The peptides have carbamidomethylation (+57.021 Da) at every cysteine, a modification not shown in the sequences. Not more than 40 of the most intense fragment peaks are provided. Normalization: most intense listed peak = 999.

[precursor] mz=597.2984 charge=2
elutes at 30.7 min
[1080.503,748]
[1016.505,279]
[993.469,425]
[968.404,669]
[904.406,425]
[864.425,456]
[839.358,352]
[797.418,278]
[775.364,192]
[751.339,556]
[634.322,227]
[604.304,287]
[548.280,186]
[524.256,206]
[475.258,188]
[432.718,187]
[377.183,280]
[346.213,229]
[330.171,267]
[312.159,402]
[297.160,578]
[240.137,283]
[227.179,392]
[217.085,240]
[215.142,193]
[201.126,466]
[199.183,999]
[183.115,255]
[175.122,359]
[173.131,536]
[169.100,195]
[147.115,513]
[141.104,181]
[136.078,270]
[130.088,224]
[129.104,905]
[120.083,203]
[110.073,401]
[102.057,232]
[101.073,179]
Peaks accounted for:
| m/z | ion |
|---|---|
| 147.115 | y1 |
| 346.213 | y3 |
| 475.258 | y4 |
| 604.304 | y5 |
| 751.339 | y6 |
| 864.425 | y7 |
| 432.718 | y7^2 |
| 993.469 | y8 |
| 1080.503 | y9 |
| 201.126 | b2 |
| 330.171 | b3 |
| 129.104 | y1-18 |
| 130.088 | y1-17 |
| 1016.505 | y9-64 |
| 183.115 | b2-18 |
| 312.159 | b3-18 |
| 173.131 | a2 |
| 101.073 | Imm-Q |
| 102.057 | Imm-E |
Possible identities:
  ISELM[Oxidation]EEAQK (confidence 99%)
Matched intensity: 51%; Bonds covered: 8 of 9; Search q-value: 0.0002

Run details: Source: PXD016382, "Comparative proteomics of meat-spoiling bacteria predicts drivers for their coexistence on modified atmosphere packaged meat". Digestion was done with trypsin. Fragmentation was carried out by HCD, with Q Exactive HF-X as the instrument.